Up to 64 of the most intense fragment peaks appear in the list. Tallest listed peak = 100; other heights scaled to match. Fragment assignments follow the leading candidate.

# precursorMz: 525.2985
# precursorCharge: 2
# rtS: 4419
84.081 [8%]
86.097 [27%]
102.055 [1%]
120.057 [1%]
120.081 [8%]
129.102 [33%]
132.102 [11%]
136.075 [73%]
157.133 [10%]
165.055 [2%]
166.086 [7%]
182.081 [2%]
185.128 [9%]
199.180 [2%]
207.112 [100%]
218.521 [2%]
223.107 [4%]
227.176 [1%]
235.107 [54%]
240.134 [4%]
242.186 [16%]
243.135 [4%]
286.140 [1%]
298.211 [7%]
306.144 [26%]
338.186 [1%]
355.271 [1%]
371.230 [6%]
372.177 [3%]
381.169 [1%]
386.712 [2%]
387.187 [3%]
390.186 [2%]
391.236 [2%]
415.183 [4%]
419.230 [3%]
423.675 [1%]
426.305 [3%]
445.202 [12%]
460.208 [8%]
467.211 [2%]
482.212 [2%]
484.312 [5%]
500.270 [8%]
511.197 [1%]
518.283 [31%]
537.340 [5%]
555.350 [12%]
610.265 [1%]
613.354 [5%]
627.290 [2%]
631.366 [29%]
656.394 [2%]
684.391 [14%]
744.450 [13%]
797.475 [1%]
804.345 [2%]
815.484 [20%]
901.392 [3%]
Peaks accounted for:
132.102 y1+
390.186 y3+
518.283 y4+
631.366 y5+
744.450 y6+
815.484 y7+
235.107 b2+
306.144 b3+
419.230 b4+
243.135 y2-H2O+
372.177 y3-H2O+
500.270 y4-H2O+
613.354 y5-H2O+
797.475 y7-H2O+
386.712 b7-NH3++
207.112 a2+
391.236 a4+
157.133 int(AI-CO)
185.128 int(AI)
199.180 int(II-CO)
227.176 int(II)
242.186 int(IK)
298.211 int(AII)
355.271 int(IIK)
371.230 int(IKE)
387.187 int(KEE)
426.305 int(AIIK)
484.312 int(IIKE)
84.081 imm. K-NH3
86.097 imm. L/I
102.055 imm. E
136.075 imm. Y
Peptide call: AYAIIKEEL [99%]
Chemical formula: C49H80N10O15
Calculated mass: 1048.5805 Da
Error: +1.9 ppm
Share of listed intensity explained: 78%
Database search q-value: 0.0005
From protein: ATPase family AAA domain-containing protein 2 (ATAD2, Q6PL18)
Species: Homo sapiens
Neutral mass: 1048.582 Da
Order taken from the database: A1-Y2

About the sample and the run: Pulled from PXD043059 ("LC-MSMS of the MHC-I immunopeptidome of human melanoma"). Sample from Homo sapiens. Sample details: extract: MHC class I immunoprecipitated peptides. The peptides were analyzed without enzymatic digestion. Data acquired on orbitrap.